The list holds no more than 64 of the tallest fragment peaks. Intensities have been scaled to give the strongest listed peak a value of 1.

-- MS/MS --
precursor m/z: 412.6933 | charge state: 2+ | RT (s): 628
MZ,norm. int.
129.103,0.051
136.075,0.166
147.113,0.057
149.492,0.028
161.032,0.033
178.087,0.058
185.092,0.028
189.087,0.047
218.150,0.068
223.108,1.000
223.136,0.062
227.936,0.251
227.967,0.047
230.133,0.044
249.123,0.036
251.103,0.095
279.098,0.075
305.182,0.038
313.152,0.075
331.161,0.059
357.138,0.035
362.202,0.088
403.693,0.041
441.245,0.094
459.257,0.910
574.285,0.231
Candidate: SYDPGSAK
Probability correct: 99%
Modifications: none; Precursor mass error: +1.0 ppm; Intensity explained: 81%; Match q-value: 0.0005
Peaks accounted for: 129.103 [y1-H2O], 136.075 [imm Y], 147.113 [y1], 218.150 [y2], 223.108 [a2], 230.133 [y5++], 251.103 [b2], 279.098 [internal-YD], 305.182 [y3], 313.152 [internal-PGSA], 357.138 [internal-DPGS], 362.202 [y4], 441.245 [y5-H2O], 459.257 [y5], 574.285 [y6]

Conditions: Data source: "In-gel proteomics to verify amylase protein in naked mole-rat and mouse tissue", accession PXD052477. Species listed for the study: Mus musculus and Heterocephalus glaber. Conditions of this sample: extract: in-gel tryptic digest. Digest: trypsin. Spectra were recorded on Orbitrap Exploris 480 using HCD fragmentation.